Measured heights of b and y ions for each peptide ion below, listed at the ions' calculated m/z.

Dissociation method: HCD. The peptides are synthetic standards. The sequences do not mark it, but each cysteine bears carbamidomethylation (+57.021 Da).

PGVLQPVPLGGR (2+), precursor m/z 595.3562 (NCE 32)
(155.081,210) [b2]
(175.119,24) [y1]
(254.150,400) [b3]
(289.162,19) [y3]
(348.214,8) [y7++]
(367.234,164) [b4]
(402.246,5) [y4]
(495.293,147) [b5]
(499.299,140) [y5]
(598.367,27) [y6]
(691.414,19) [b7]
(695.420,999) [y7]
(823.478,212) [y8]
(936.562,165) [y9]
(1035.631,20) [y10]
(1092.652,36) [y11]

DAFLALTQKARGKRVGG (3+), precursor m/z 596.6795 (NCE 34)
(133.061,3) [y2]
(187.071,100) [b2]
(334.140,179) [b3]
(388.230,5) [y4]
(400.746,8) [y8++]
(447.224,27) [b4]
(464.794,17) [y9++]
(518.261,13) [b5]
(528.823,36) [y10++]
(573.347,21) [y6]
(579.347,185) [y11++]
(635.889,350) [y12++]
(671.407,999) [y13++]
(727.949,532) [y14++]
(801.484,174) [y15++]

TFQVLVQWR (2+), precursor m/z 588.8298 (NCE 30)
(175.119,96) [y1]
(249.123,311) [b2]
(294.666,11) [y4++]
(351.208,21) [y5++]
(361.198,143) [y2]
(377.182,380) [b3]
(464.772,23) [y7++]
(476.250,148) [b4]
(489.257,367) [y3]
(588.325,999) [y4]
(589.334,316) [b5]
(701.409,962) [y5]
(800.478,810) [y6]
(928.536,797) [y7]
(1075.605,8) [y8]

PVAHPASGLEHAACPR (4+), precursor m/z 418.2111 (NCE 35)
(175.119,197) [y1]
(197.128,114) [b2]
(203.116,89) [b4++]
(251.642,51) [b5++]
(268.166,127) [b3]
(272.172,219) [y2]
(287.161,40) [b6++]
(356.171,392) [y6++]
(359.188,134) [b8++]
(366.189,75) [b11+++]
(389.868,21) [b12+++]
(405.224,437) [b4]
(415.730,25) [b9++]
(420.693,60) [y7++]
(422.540,118) [y12+++]
(432.202,207) [y3]
(468.226,89) [y13+++]
(477.235,64) [y8++]
(480.251,103) [b10++]
(502.277,20) [b5]
(503.239,811) [y4]
(505.745,154) [y9++]
(524.928,35) [y15+++]
(549.261,464) [y10++]
(574.277,999) [y5]
(584.780,365) [y11++]
(633.306,488) [y12++]
(711.336,407) [y6]
(717.368,151) [b8]
(830.452,105) [b9]
(840.378,195) [y7]
(953.462,32) [y8]
(959.495,21) [b10]
(1010.484,54) [y9]
(1097.516,69) [y10]
(1168.553,24) [y11]

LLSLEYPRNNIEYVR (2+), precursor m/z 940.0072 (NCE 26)
(175.119,494) [y1]
(227.175,72) [b2]
(274.187,59) [y2]
(314.207,86) [b3]
(437.251,379) [y3]
(580.812,93) [y9++]
(662.344,999) [y10++]
(679.377,69) [y5]
(719.397,66) [b6]
(907.463,76) [y7]
(972.551,72) [b8]
(1442.764,297) [b12]
(1704.896,158) [b14]

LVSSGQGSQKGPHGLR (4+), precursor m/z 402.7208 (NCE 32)
(175.119,171) [y1]
(213.160,236) [b2]
(241.645,42) [y4++]
(288.203,33) [y2]
(290.172,53) [y5++]
(318.682,142) [y6++]
(345.224,341) [y3]
(382.730,163) [y7++]
(388.879,48) [y11+++]
(407.886,174) [y12+++]
(436.897,225) [y13+++]
(444.245,21) [b5]
(446.759,39) [y8++]
(465.908,220) [y14+++]
(482.283,125) [y4]
(490.275,187) [y9++]
(518.786,999) [y10++]
(579.336,359) [y5]
(582.815,115) [y11++]
(611.326,681) [y12++]
(636.358,998) [y6]
(654.842,349) [y13++]
(698.358,282) [y14++]
(764.453,286) [y7]
(892.511,56) [y8]
(979.543,22) [y9]
(1036.565,115) [y10]

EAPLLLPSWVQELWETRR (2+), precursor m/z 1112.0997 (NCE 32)
(175.119,999) [y1]
(298.140,209) [b3]
(411.224,282) [b4]
(524.308,217) [b5]
(793.907,329) [y12++]
(850.449,248) [y13++]
(860.474,146) [y6]
(1012.060,294) [y16++]
(1047.578,270) [y17++]
(1586.807,300) [y12]

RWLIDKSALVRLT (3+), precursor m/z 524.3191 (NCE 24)
(120.066,41) [y1]
(233.150,16) [y2]
(301.205,91) [y5++]
(336.724,22) [y6++]
(343.188,31) [b2]
(380.240,165) [y7++]
(389.251,120) [y3]
(406.742,92) [b6++]
(444.287,422) [y8++]
(450.259,442) [b7++]
(456.272,275) [b3]
(485.777,449) [b8++]
(488.319,627) [y4]
(501.801,109) [y9++]
(542.319,240) [b9++]
(569.356,627) [b4]
(591.853,53) [b10++]
(601.403,796) [y5]
(669.904,31) [b11++]
(672.440,746) [y6]
(684.383,898) [b5]
(707.924,43) [y12++]
(726.446,72) [b12++]
(759.472,999) [y7]
(812.478,481) [b6]
(887.567,25) [y8]
(1002.594,39) [y9]

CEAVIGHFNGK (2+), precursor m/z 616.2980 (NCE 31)
(147.113,75) [y1]
(204.134,109) [y2]
(290.081,646) [b2]
(318.177,110) [y3]
(361.118,999) [b3]
(386.709,42) [y7++]
(460.186,247) [b4]
(465.246,185) [y4]
(471.761,41) [y9++]
(573.270,14) [b5]
(602.305,133) [y5]
(659.326,516) [y6]
(767.350,21) [b7]
(772.410,644) [y7]
(871.478,271) [y8]
(942.516,457) [y9]
(1028.462,16) [b9]
(1071.558,50) [y10]
(1085.483,14) [b10]

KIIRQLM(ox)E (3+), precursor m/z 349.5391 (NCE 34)
(148.060,971) [y1]
(256.189,101) [b4++]
(295.096,92) [y2]
(320.219,999) [b5++]
(376.761,684) [b6++]
(639.430,273) [b5]
(752.514,87) [b6]

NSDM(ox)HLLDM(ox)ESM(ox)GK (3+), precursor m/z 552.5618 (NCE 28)
(147.113,58) [y1]
(202.082,305) [b2]
(204.134,209) [y2]
(351.170,146) [y3]
(357.643,318) [y6++]
(357.647,318) [b6++]
(415.157,332) [y7++]
(438.202,605) [y4]
(471.699,154) [y8++]
(471.703,154) [b8++]
(567.244,578) [y5]
(596.770,312) [y10++]
(601.203,106) [b5]
(670.288,345) [y11++]
(714.280,508) [y6]
(714.288,508) [b6]
(727.802,815) [y12++]
(771.318,999) [y13++]
(827.372,55) [b7]
(829.307,791) [y7]
(942.391,499) [y8]
(942.399,499) [b8]
(1055.475,128) [y9]

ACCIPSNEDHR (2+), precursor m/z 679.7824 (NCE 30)
(175.119,37) [y1]
(232.075,117) [b2]
(312.178,193) [y2]
(392.106,315) [b3]
(427.691,26) [y7++]
(556.247,23) [y4]
(757.322,21) [y6]
(854.375,999) [y7]
(967.459,73) [y8]
(1127.490,173) [y9]

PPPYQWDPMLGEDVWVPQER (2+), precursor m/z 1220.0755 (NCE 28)
(175.119,82) [y1]
(195.113,41) [b2]
(455.229,50) [b4]
(529.273,570) [y4]
(583.287,84) [b5]
(628.341,106) [y5]
(769.367,81) [b6]
(814.421,85) [y6]
(884.394,999) [b7]
(913.489,281) [y7]
(1028.516,56) [y8]
(1123.023,108) [y18++]
(1171.549,534) [y19++]
(1214.580,94) [y10]
(1225.571,22) [b10]
(1327.664,18) [y11]
(1526.662,58) [b13]
(1555.757,405) [y13]
(1670.784,51) [y14]